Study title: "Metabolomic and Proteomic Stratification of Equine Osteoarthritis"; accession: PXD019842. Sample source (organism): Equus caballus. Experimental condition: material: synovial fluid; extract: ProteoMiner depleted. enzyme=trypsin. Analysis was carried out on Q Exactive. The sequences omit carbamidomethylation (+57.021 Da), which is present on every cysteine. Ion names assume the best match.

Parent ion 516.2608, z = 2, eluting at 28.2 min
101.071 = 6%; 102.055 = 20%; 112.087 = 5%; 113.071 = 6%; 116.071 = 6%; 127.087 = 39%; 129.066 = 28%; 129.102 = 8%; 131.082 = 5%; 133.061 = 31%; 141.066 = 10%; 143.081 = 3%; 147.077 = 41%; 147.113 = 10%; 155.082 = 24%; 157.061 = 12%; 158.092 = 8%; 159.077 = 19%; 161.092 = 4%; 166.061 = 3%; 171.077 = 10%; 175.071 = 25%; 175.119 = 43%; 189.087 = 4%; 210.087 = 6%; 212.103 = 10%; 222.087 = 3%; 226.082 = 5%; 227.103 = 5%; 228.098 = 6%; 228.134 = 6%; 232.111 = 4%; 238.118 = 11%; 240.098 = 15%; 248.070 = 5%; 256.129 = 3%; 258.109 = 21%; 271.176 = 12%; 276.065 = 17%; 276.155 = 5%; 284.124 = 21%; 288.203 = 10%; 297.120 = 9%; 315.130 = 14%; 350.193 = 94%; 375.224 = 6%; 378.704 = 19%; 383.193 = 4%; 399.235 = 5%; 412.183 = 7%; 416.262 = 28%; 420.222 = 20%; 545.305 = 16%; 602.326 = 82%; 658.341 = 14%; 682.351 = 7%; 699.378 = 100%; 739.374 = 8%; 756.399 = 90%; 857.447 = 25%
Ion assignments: 175.119 (y1 +R) | 288.203 (y2 +L) | 416.262 (y3 +Q) | 545.305 (y4 +E) | 602.326 (y5 +G) | 699.378 (y6 +P) | 350.193 (y6^2) | 756.399 (y7 +G) | 378.704 (y7^2) | 857.447 (y8 +T) | 175.071 (b2 +SS) | 158.092 (y1-NH3) | 271.176 (y2-NH3) | 399.235 (y3-NH3) | 682.351 (y6-NH3) | 739.374 (y7-NH3) | 420.222 (y8-H2O^2) | 157.061 (b2-H2O) | 258.109 (b3-H2O) | 315.130 (b4-H2O) | 412.183 (b5-H2O) | 147.077 (a2) | 127.087 (int(GP-CO)) | 131.082 (int(TG-CO)) | 141.066 (int(TG-H2O)) | 155.082 (int(GP)) | 159.077 (int(TG)) | 161.092 (int(ST-CO)) | 171.077 (int(ST-H2O)) | 189.087 (int(ST)) | 212.103 (int(GPG)) | 238.118 (int(TGP-H2O)) | 256.129 (int(TGP)) | 284.124 (int(PGE)) | 101.071 (imm(Q)) | 102.055 (imm(E)) | 112.087 (imm(R-NH3))
Sequences that fit:
1. SSTGPGEQLR, very high, 99%
Mods: none | Chemical formula: C41H70N14O17 | Precursor error: +2.6 ppm | Intensity explained: 81% | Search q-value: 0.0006 | Protein: Cartilage oligomeric matrix protein (COMP, F6U3D3) | Organism: Equus caballus | Measured neutral mass: 1030.507 Da | Order not shown by the fragments: none